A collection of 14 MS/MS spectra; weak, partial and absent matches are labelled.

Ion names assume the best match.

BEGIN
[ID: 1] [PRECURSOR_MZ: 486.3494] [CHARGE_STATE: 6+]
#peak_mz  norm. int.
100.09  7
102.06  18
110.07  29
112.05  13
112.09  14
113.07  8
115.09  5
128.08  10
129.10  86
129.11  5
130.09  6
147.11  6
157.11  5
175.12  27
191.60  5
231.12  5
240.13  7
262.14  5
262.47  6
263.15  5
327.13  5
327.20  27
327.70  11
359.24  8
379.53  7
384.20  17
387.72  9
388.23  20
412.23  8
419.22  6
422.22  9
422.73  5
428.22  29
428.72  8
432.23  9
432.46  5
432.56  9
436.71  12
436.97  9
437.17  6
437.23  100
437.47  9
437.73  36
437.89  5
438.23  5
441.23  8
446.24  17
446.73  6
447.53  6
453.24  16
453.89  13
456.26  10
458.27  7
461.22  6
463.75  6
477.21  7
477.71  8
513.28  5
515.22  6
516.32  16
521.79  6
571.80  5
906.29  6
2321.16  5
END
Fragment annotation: nothing assigned
Top hit: none found

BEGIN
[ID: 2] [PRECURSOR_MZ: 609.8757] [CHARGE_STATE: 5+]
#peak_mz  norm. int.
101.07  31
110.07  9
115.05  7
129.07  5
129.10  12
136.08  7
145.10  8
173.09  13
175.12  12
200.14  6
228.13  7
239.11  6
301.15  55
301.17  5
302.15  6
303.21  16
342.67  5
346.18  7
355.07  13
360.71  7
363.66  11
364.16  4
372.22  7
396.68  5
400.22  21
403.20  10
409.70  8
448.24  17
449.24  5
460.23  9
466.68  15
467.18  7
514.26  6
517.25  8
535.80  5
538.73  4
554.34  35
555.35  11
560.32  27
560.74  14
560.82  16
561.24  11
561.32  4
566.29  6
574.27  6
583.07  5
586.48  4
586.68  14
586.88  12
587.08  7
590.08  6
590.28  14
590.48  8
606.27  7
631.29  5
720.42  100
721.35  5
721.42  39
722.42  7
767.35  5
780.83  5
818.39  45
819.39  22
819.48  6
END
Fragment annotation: nothing assigned
Top hit: unknown

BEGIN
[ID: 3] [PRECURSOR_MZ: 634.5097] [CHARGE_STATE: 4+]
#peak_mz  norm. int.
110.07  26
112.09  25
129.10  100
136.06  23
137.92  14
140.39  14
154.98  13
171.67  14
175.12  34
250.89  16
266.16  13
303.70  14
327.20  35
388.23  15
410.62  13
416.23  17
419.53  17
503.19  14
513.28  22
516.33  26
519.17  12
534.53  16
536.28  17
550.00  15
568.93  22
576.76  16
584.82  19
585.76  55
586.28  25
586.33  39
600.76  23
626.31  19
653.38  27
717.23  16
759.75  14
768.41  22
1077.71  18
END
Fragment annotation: nothing assigned
Top hit: none found

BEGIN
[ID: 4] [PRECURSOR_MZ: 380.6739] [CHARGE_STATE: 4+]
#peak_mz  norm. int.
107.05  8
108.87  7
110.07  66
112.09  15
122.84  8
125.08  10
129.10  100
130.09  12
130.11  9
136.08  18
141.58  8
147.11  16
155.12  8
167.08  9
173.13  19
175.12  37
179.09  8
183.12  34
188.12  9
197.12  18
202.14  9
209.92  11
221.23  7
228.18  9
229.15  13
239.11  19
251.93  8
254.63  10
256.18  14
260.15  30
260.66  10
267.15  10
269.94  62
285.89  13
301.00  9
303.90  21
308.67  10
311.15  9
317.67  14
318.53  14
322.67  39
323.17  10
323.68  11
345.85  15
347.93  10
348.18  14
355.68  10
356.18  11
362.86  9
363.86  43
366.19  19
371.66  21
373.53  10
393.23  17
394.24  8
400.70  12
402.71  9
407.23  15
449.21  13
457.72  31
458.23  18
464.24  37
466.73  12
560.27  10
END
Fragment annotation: nothing assigned
Top hit: unassigned

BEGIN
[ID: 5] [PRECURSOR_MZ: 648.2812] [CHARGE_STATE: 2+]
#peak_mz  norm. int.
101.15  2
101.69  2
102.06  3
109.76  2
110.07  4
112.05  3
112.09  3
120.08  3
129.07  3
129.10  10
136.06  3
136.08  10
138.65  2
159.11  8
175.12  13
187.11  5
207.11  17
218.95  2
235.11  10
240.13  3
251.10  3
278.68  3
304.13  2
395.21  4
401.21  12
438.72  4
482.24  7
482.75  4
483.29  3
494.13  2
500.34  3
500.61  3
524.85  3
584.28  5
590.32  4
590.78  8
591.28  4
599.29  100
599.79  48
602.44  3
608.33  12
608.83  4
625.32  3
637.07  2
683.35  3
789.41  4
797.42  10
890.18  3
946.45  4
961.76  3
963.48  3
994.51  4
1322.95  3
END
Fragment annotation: 175.12 y1 +R, 602.44 y5, 963.48 b7, 584.28 y5-H2O, 789.41 b6-H2O, 599.29 parent-H3PO4++
Top hit: PAT[Phospho]Y[Phospho]TLRTGR
Match probability: 55%
Close rivals: PAT[Phospho]YT[Phospho]LRTGR [20%]; PATY[Phospho]T[Phospho]LRTGR [10%]; PAT[Phospho]YTLRT[Phospho]GR [5%]

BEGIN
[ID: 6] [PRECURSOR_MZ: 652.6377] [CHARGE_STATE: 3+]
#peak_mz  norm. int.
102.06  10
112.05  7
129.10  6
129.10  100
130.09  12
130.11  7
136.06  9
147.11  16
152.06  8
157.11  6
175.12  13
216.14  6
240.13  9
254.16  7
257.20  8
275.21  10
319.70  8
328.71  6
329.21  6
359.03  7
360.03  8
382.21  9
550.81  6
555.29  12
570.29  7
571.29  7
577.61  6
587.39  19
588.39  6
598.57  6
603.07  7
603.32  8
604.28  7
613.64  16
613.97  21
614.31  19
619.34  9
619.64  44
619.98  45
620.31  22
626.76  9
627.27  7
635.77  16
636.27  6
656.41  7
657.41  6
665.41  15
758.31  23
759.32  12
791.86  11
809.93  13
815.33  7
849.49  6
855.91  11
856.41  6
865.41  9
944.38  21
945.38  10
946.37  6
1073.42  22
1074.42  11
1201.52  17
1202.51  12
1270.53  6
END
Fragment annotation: 147.11 y1 +K, 944.38 b6, 129.10 y1-H2O, 619.34 y9-H2O++, 865.41 y13-H3PO4++, 275.21 b2-NH3, 856.41 b13-H3PO4++, 619.98 parent-H3PO4+++, 136.06 imm Y, 945.38 b6 M+1
Top hit: KYM[Oxidation]YVY[Phospho]IKIES[Phospho]KSK
Match probability: 20%
Close rivals: KYM[Oxidation]Y[Phospho]VYIKIES[Phospho]KSK [20%]; KYM[Oxidation]YVY[Phospho]IKIESKS[Phospho]K [15%]; KYM[Oxidation]Y[Phospho]VYIKIESKS[Phospho]K [15%]

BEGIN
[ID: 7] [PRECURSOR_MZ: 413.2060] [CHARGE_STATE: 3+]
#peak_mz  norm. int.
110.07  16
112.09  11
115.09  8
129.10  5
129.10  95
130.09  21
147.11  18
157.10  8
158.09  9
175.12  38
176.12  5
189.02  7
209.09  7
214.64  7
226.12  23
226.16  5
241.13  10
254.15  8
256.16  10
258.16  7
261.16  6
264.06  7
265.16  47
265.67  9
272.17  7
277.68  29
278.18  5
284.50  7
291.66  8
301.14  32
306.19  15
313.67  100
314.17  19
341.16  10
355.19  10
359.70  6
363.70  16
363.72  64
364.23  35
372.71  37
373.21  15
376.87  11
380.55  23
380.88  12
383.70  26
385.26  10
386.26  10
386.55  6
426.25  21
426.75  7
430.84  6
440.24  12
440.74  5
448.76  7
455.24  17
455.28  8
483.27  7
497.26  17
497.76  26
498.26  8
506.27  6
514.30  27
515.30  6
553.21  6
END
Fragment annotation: nothing assigned
Top hit: no confident match

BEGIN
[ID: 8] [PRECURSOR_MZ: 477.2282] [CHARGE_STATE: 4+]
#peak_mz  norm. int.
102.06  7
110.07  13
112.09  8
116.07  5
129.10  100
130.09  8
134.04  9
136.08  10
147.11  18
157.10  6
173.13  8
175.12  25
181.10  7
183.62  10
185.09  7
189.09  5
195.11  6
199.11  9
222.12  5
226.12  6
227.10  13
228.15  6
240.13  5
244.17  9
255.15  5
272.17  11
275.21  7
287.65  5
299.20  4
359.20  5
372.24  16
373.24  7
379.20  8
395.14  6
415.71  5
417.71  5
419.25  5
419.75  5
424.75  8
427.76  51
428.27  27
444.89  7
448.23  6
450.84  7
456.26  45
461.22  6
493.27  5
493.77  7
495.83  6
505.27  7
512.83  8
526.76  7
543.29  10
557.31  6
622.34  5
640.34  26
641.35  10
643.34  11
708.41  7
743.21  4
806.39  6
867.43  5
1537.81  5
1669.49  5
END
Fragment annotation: nothing assigned
Top hit: unassigned

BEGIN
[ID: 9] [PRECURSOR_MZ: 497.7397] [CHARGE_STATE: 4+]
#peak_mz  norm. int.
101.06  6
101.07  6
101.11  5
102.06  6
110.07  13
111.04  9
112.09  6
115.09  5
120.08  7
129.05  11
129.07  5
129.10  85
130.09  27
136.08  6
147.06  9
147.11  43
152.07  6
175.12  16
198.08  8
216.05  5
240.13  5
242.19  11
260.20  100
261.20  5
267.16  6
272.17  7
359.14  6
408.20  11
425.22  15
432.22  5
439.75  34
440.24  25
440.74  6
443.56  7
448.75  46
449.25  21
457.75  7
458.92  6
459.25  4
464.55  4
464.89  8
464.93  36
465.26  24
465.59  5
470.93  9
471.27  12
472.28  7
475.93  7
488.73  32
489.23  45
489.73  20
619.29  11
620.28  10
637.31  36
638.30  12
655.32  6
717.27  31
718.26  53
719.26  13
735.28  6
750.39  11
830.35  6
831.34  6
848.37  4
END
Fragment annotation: nothing assigned
Top hit: none found

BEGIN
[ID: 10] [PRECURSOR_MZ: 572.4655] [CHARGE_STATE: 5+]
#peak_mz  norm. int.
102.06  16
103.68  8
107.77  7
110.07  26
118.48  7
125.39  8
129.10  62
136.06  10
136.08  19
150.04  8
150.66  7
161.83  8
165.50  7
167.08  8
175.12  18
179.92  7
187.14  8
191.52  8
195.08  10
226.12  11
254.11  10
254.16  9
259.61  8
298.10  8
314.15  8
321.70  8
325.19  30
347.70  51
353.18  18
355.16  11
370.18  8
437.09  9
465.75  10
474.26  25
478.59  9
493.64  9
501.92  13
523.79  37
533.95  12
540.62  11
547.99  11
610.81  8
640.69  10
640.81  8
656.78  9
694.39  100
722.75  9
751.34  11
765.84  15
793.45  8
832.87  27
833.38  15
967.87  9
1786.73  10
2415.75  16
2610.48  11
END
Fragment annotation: nothing assigned
Top hit: no confident match

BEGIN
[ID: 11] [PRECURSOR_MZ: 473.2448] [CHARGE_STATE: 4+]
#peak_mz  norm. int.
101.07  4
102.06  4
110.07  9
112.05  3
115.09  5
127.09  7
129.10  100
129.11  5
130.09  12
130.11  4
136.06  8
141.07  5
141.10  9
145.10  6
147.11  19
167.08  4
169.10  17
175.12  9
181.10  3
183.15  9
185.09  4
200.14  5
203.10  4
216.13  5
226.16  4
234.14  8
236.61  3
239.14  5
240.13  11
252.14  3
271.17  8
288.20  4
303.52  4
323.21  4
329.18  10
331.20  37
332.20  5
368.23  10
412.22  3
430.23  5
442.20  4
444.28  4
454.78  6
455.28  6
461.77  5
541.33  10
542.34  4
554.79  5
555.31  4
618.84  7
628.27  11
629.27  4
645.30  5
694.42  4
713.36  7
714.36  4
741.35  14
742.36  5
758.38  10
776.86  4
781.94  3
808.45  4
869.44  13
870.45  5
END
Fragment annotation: nothing assigned
Top hit: not identified

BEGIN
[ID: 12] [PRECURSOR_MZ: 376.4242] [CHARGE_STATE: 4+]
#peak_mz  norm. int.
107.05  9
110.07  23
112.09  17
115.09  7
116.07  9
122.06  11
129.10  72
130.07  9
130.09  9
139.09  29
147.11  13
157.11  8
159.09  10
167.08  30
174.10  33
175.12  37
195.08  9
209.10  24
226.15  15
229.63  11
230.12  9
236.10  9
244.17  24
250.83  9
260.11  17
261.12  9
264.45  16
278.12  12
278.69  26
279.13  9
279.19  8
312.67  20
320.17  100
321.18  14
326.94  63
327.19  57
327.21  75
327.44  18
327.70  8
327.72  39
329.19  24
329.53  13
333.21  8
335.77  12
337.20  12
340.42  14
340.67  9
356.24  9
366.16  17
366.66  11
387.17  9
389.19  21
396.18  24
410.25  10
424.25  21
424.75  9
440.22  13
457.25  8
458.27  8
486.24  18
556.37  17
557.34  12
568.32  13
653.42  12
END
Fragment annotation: 147.11 y1 +K, 329.19 b4, 457.25 b5 +K, 129.10 y1-H2O, 556.37 y5-H3PO4, 327.21 y6-H3PO4++, 327.72 b7-H3PO4++ or y5++
Top hit: GSSPKQS[Phospho]PS[Phospho]RLAK
Match probability: 60%
Close rivals: GSS[Phospho]PKQSPS[Phospho]RLAK [20%]; GSS[Phospho]PKQS[Phospho]PSRLAK [10%]

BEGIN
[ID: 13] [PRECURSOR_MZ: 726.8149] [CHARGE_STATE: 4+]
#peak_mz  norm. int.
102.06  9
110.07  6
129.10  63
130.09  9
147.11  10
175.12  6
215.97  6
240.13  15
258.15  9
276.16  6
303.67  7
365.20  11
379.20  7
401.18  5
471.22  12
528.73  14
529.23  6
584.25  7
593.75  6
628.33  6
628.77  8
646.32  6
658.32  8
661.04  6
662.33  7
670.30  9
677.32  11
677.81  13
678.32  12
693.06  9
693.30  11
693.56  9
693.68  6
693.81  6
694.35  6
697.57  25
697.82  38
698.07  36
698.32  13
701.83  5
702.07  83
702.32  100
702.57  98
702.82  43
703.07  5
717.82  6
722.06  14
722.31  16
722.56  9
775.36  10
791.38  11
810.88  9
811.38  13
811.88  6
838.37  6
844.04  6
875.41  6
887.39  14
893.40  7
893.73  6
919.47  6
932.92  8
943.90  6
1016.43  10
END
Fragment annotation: nothing assigned
Top hit: unidentified

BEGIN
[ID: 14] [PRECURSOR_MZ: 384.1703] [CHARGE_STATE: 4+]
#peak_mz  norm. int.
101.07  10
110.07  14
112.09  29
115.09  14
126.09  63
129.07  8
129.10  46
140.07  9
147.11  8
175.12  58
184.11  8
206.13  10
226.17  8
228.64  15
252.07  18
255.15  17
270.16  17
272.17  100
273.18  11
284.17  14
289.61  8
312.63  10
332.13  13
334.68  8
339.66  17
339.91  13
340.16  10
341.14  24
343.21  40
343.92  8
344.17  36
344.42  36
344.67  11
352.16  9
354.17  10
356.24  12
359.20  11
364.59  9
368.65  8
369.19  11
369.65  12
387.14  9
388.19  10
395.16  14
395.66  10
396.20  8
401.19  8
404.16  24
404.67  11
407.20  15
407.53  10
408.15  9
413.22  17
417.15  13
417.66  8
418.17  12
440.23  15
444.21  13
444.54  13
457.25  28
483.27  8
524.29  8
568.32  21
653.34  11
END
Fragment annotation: nothing assigned
Top hit: unknown

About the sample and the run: Species sampled: Homo sapiens. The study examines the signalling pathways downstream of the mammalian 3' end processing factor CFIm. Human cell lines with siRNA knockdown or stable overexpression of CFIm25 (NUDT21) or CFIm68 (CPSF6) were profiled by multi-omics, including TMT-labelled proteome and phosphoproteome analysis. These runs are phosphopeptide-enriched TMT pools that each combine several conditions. What were the spectra measured on? Q Exactive HF. Fragment m/z values are accurate only to about 0.5.